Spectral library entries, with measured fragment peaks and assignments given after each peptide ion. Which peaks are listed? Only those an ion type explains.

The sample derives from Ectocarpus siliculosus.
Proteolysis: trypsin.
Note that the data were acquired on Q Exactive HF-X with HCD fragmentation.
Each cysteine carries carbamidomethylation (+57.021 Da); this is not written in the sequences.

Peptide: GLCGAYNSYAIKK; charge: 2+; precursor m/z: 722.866
1. 1114.593:0.09 = y10
2. 1057.577:0.02 = y9
3. 986.535:0.06 = y8
4. 823.475:0.04 = y7
5. 637.813:0.10 = y11^2
6. 629.301:0.02 = y11-NH3^2
7. 331.144:0.03 = b3
8. 289.097:0.05 = internal CGA
9. 275.208:0.05 = y2
10. 171.113:0.03 = b2
11. 147.113:0.12 = y1
12. 143.118:0.08 = a2
13. 136.076:1.00 = imm(Y)
14. 133.043:0.43 = imm(C(cam))
15. 130.087:0.05 = y1-NH3
16. 129.103:0.14 = y1-H2O
Confidence: very high

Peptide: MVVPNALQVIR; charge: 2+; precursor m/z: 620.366
1. 1009.618:0.09 = y9
2. 910.549:0.72 = y8
3. 813.494:0.12 = y7
4. 796.476:0.07 = y7-NH3
5. 699.455:0.09 = y6
6. 628.418:0.07 = y5
7. 515.332:0.08 = y4
8. 505.316:0.07 = y9^2
9. 455.778:0.42 = y8^2
10. 447.265:0.04 = y8-NH3^2
11. 330.185:0.08 = b3
12. 288.204:0.04 = y2
13. 283.141:0.09 = internal PNA
14. 231.117:0.85 = b2
15. 212.104:0.10 = internal PN
16. 203.122:0.59 = a2
17. 197.129:0.09 = internal VP
18. 175.120:0.16 = y1
19. 169.134:0.12 = internal VP-CO
20. 104.053:0.09 = imm(M)
21. 101.072:0.08 = imm(Q)
22. 87.056:0.04 = imm(N)
23. 86.097:1.00 = imm(L/I)
Confidence: very high

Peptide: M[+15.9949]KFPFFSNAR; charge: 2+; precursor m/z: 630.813
1. 985.488:0.31 = y8
2. 838.420:1.00 = y7
3. 741.363:0.06 = y6
4. 447.232:0.07 = y4
5. 423.206:0.50 = b3
6. 419.713:0.08 = y7^2
7. 405.195:0.09 = b3-H2O
8. 359.208:0.27 = b3-CH4SO
9. 276.136:0.58 = b2
10. 259.111:0.07 = b2-NH3
11. 212.139:0.41 = b2-CH4SO
12. 175.119:0.33 = y1
13. 120.081:0.11 = imm(F)
14. 104.053:0.21 = imm(M)
Confidence: very high

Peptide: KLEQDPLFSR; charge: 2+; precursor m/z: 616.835
1. 1104.568:0.28 = y9
2. 991.484:0.43 = y8
3. 862.440:0.19 = y7
4. 734.386:0.14 = y6
5. 619.357:1.00 = y5
6. 614.314:0.22 = b5
7. 608.326:0.13 = parent-NH3^2
8. 242.187:0.16 = b2
9. 175.119:0.41 = y1
10. 120.081:0.43 = imm(F)
11. 102.055:0.19 = imm(E)
12. 101.108:0.12 = a1
13. 101.071:0.12 = imm(Q)
14. 86.097:0.77 = imm(L/I)
Confidence: very high